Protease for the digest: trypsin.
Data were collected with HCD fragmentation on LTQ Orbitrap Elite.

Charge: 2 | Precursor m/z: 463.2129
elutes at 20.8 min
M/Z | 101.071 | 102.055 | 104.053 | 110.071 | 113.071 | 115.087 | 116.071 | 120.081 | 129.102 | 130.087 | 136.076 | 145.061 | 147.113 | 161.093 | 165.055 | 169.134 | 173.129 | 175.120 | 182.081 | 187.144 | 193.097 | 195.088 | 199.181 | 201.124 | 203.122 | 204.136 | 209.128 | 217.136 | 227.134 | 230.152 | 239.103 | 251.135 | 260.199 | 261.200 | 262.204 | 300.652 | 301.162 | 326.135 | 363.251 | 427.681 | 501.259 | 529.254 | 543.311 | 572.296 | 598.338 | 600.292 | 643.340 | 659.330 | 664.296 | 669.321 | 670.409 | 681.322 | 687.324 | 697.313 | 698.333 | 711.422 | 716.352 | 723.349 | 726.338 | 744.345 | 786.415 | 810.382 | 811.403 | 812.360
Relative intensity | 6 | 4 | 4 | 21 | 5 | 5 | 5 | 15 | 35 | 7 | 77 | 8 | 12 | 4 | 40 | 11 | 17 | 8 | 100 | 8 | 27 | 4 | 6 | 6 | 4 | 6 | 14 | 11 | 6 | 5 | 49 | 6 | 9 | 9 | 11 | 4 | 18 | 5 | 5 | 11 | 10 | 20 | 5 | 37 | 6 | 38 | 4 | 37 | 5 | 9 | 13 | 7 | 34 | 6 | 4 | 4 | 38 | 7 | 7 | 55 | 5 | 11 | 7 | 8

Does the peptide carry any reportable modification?
The answer is no.

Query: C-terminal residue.
That is tyrosine (Y).

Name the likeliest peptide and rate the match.
SGRPMASGY
Confidence: 0.99

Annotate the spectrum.
y1	182.081
y2	239.103
y3	326.135
b2	145.061
b3	301.162
b5	529.254
b6	600.292
b6++	300.652
b7	687.324
b8	744.345
b8-H2O	726.338
a5	501.259
a6	572.296
a7	659.330
a8	716.352
immonium M	104.053
immonium Y	136.076

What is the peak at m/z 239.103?
Peak m/z 239.103 -> y2: the last 2 residues (GY), charge 1+.

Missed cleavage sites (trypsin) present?
It has none.

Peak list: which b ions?
b2, b3, b5, b6, b7 and b8.

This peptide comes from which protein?
A-kinase anchor protein 8-like (AKAP8L, Q9ULX6), residues 189 to 197.